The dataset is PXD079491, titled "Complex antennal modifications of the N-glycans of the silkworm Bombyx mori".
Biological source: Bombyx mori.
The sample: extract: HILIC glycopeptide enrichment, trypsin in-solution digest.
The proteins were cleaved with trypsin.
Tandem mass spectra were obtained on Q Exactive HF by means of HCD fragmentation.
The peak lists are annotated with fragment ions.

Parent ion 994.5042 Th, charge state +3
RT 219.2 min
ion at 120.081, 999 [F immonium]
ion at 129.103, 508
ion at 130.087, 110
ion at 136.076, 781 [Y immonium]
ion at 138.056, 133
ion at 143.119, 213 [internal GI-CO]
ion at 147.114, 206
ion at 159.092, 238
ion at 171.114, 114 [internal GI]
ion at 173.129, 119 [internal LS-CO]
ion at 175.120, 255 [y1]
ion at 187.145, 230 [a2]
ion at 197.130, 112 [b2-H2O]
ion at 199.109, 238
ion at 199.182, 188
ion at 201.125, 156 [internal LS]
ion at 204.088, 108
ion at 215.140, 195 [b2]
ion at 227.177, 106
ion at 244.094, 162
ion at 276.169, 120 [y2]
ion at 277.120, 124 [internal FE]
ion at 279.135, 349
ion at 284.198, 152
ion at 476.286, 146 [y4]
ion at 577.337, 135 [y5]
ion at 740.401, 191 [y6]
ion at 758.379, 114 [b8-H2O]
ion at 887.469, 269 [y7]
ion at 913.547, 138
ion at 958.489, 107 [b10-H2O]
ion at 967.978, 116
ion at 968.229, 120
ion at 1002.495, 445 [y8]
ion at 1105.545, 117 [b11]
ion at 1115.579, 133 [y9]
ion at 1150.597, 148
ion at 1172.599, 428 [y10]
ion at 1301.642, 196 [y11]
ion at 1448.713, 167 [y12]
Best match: TLSSSTQASIEIDSLFEGIDFYTSITR
Match probability: 0.99
Modified residues: none; Calculated mass: 2980.4553 Da; Intensity explained: 66%; Backbone bonds with an ion: 13 of 26; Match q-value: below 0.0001